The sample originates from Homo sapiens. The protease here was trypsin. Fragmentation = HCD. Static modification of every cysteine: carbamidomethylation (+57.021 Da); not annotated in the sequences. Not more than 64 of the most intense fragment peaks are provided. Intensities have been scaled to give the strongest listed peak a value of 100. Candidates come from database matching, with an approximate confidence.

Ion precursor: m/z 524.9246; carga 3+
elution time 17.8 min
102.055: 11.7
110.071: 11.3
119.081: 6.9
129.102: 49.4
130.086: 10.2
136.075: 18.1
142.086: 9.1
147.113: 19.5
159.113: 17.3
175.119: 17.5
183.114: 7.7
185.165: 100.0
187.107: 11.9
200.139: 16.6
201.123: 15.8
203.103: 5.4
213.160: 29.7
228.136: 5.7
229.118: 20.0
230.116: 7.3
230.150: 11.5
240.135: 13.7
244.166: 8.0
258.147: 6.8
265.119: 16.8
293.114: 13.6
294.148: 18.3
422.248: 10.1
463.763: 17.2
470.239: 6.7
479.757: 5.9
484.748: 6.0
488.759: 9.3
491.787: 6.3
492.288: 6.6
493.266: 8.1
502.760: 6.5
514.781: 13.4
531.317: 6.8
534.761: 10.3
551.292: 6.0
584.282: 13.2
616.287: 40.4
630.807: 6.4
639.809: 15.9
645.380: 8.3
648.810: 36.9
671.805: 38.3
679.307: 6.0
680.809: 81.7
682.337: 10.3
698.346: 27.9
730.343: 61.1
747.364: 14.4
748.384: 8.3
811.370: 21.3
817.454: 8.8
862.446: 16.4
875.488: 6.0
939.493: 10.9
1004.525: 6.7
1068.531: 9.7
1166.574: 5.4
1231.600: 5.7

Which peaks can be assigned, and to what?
[(102.06, "Imm-E"), (129.10, "y1-H2O"), (130.09, "y1-NH3"), (136.08, "Imm-Y"), (147.11, "y1"), (185.17, "a2"), (201.12, "internal VE-CO"), (213.16, "b2"), (229.12, "internal VE"), (230.15, "y2-CH4SO"), (240.14, "internal EK-H2O"), (258.15, "internal EK"), (265.12, "internal EY-CO"), (293.11, "internal EY"), (294.15, "y2"), (422.25, "y3"), (470.24, "y7++"), (502.76, "y8-CH4SO++"), (534.76, "y8++"), (551.29, "y4"), (616.29, "y9++"), (648.81, "y10-CH4SO++"), (671.81, "y10-H2O++"), (680.81, "y10++"), (698.35, "y11-CH4SO++"), (730.34, "y11++"), (811.37, "y6")]

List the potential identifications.
1. IVEYEKEMEKM(+15.99)K - secure, 99%